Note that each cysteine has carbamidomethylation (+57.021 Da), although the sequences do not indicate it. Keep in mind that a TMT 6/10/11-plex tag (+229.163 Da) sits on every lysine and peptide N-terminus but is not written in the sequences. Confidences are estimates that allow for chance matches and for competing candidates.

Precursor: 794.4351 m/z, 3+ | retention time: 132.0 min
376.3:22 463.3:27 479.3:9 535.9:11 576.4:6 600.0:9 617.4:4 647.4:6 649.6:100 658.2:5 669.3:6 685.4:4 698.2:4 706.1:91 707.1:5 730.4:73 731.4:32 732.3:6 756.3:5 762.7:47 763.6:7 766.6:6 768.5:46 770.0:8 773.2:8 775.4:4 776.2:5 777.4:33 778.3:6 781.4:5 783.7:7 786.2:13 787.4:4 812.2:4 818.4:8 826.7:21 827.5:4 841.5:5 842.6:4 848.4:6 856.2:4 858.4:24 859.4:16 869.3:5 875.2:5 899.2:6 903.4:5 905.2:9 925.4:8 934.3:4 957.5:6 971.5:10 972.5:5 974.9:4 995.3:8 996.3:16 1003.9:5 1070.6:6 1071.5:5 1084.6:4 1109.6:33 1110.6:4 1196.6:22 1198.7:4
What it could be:
- SLNNPAMLQVLLQPQLCGR	0.90
Precursor error: -3.7 ppm; Bonds covered: 8 of 18; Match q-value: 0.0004; Neutral mass: 2380.283 Da
Peak assignments:
730.4  y6
858.4  y7
971.5  y8
1084.6  y9
957.5  b7
479.3  b7(2+)
1070.6  b8
535.9  b8(2+)
1198.7  b9
600.0  b9(2+)
649.6  b10(2+)
706.1  b11(2+)
762.7  b12(2+)
826.7  b13(2+)
875.2  b14(2+)
731.4  y6 13C
859.4  y7 13C
972.5  y8 13C
1071.5  b8 13C

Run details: Organism: Homo sapiens. Experimental condition: fraction: 5. The protease here was trypsin. The mass spectrometer used was Orbitrap Fusion Lumos, with CID as the fragmentation method. Fragment m/z values are accurate only to about 0.5.